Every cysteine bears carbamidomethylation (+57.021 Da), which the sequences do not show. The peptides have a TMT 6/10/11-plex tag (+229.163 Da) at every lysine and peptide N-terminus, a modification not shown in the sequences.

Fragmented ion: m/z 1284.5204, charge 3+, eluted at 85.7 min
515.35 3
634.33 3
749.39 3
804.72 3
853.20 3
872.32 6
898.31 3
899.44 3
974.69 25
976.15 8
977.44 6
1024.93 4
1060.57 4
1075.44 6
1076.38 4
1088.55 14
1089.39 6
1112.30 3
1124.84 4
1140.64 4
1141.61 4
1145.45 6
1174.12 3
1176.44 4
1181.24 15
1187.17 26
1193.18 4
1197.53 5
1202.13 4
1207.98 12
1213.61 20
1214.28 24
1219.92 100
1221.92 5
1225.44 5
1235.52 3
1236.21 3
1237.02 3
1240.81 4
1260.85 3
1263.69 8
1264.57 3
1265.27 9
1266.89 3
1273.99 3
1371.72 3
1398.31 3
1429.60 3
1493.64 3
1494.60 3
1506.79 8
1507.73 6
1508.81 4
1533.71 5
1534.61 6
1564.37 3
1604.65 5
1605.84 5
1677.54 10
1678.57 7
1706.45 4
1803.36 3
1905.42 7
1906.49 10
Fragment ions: 634.33 (y3 +EEK); 749.39 (y4 +D); 1075.44 (y7 +VNL); 1176.44 (y8 +T); 1263.69 (y9 +S); 1506.79 (y11 +GW); 1024.93 (y16++); 1225.44 (b9); 1803.36 (b13); 1202.13 (b19++); 1181.24 (y19-H3PO4++); 1265.27 (y20-H3PO4++); 853.20 (b13-H3PO4++); 1076.38 (y7 isotope); 1264.57 (y9 isotope); 1507.73 (y11 isotope)
Sequence: DEERS[+79.9663]ANGGS[+79.9663]ES[+79.9663]DGEENIGWSTVNLDEEK (confidence 0.65)

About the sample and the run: The sample was obtained from Homo sapiens. Recorded for this sample: strain: HEK293T; material: cells; extract: phosphopeptide enrichment (Fe-NTA); fraction: 2. The proteins had been digested by trypsin. The instrument was Orbitrap Fusion Lumos, and the fragmentation method was CID. The fragment scans are low resolution (about ±0.5 m/z).